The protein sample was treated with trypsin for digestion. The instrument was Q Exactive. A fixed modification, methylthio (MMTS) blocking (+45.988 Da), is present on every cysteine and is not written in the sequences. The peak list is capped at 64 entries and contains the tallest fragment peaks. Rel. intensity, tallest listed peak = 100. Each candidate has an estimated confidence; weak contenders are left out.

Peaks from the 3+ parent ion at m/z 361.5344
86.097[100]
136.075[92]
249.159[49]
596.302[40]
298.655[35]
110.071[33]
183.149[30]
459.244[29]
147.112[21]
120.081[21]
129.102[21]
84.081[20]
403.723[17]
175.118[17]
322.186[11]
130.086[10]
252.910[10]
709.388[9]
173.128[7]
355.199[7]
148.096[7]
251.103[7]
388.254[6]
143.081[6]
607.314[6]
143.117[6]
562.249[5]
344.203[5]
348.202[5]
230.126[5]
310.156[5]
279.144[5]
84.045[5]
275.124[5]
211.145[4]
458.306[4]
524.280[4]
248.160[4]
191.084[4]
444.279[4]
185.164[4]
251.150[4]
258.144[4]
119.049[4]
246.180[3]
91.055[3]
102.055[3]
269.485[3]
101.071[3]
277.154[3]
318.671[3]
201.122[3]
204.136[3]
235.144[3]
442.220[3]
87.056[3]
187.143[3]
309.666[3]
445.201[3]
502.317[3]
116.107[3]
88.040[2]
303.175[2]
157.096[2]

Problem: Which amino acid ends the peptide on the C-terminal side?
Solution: The residue is arginine (R).

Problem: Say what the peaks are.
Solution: [(175.118, "y1"), (322.186, "y2"), (459.244, "y3"), (230.126, "y3++"), (596.302, "y4"), (298.655, "y4++"), (709.388, "y5"), (355.199, "y5++"), (403.723, "y6++"), (269.485, "y6+++"), (277.154, "b2"), (442.220, "y3-NH3"), (249.159, "a2"), (183.149, "int. IP-CO"), (211.145, "int. IP"), (251.150, "int. IH"), (275.124, "int. HH"), (348.202, "int. PIH"), (86.097, "L/I immonium"), (110.071, "H immonium"), (120.081, "F immonium"), (136.075, "Y immonium")]

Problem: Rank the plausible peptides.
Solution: YIPIHHFR
Chance of being right: 99%